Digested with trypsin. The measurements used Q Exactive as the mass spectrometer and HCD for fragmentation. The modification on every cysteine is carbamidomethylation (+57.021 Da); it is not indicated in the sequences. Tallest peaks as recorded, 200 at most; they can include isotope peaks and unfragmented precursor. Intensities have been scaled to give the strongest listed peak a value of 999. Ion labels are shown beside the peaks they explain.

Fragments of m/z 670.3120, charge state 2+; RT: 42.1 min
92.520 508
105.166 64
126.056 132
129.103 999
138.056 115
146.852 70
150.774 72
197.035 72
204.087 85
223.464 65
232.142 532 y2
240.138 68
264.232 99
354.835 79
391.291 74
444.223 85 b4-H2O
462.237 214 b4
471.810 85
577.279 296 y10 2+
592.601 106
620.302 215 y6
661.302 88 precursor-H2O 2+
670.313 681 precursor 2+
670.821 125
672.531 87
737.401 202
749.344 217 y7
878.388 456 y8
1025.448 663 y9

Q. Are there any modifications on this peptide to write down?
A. No modification to report.

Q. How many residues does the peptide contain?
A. Peptide length = 12 residues.

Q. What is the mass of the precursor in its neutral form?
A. The expression (m/z − 1.00728) × 2 evaluates to 1338.609 Da.

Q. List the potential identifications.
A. GEKFEETTADGR
Probability: 99%

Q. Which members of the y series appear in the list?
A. y2, y6, y7, y8, y9 and y10.

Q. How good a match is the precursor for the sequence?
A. The mass error is +3.2 ppm, as the calculated m/z is 670.3099.

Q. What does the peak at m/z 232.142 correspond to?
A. It is y2 at m/z 232.142: the last 2 residues (GR), charge 1+.

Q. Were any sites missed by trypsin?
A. 1, after K3.